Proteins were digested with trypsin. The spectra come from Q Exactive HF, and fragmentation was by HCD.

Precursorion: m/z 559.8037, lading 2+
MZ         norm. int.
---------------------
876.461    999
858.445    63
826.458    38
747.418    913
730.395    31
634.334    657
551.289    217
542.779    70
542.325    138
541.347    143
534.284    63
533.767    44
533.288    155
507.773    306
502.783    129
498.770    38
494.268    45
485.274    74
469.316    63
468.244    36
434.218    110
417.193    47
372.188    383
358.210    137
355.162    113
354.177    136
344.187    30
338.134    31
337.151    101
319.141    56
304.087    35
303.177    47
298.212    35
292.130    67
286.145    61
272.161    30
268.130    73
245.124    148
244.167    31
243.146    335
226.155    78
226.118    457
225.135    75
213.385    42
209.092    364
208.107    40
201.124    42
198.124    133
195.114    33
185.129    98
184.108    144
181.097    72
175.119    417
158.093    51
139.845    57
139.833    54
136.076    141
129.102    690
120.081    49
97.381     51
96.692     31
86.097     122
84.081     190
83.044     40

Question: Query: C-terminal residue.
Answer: That is arginine (R).

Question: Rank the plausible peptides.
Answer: NKEITVMQR (confidence 0.99)

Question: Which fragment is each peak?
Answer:
imm K-NH3 84.08
imm L/I 86.10
y1-NH3 158.09
y1 175.12
int(TV) 201.12
b2-H2O 225.14
b2-NH3 226.12
b2 243.15
y2 303.18
b3-H2O 354.18
b3-NH3 355.16
b3 372.19
y3-NH3 417.19
y3 434.22
b4-NH3 468.24
b4 485.27
y8-NH3 2+ 494.27
y8 2+ 502.78
y4 533.29
precursor-NH3 2+ 551.29
y5 634.33
y6-NH3 730.40
y6 747.42
y7-H2O 858.45
y7 876.46

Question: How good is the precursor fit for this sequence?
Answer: +1.3 ppm, based on a calculated m/z of 559.8030.

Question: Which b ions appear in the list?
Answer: b2, b3 and b4.